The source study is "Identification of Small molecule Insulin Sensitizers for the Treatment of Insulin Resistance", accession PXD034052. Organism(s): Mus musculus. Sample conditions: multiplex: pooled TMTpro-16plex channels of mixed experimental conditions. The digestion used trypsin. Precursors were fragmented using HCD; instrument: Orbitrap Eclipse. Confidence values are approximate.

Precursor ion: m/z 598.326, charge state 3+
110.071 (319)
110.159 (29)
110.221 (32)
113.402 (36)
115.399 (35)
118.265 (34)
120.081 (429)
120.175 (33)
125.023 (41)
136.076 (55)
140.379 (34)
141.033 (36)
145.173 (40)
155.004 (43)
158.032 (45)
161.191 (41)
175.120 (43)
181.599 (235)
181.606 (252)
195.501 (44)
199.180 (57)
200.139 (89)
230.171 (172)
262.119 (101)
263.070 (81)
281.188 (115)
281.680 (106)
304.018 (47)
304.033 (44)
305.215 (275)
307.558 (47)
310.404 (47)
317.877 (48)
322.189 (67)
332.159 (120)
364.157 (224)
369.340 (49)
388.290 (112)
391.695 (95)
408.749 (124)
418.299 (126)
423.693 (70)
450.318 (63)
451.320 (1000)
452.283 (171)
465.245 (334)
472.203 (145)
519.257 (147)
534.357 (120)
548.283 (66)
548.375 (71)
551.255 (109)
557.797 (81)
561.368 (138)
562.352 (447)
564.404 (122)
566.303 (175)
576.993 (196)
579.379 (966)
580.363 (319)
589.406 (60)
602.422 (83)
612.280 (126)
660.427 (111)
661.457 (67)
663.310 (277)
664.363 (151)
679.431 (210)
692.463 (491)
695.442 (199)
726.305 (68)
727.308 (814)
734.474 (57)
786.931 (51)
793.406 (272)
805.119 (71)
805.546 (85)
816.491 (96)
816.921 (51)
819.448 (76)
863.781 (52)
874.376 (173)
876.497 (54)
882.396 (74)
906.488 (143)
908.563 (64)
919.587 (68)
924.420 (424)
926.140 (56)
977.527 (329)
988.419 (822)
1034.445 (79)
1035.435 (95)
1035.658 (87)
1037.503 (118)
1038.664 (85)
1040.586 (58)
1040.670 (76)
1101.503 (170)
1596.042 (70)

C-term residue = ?
K, lysine.

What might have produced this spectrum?
  [TMTpro]-C[Carbamidomethyl]M[Oxidation]DFNIIQK[TMTpro]	0.99

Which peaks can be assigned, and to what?
y1	451.32
y2	579.38
y3	692.46
y4	805.55
y5	919.59
b1	465.25
b2	612.28
b3	727.31
b4	874.38
b5	988.42
b6	1101.50
y2-H2O	561.37
y2-NH3	562.35
y2-NH3++	281.68
b2-CH4SO	548.28
b3-CH4SO	663.31
b5-CH4SO	924.42
b6-CH4SO	1037.50
precursor-CH4SO+++	576.99
imm(F)	120.08
cleaved tag	305.22

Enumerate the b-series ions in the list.
b1, b2, b3, b4, b5 and b6.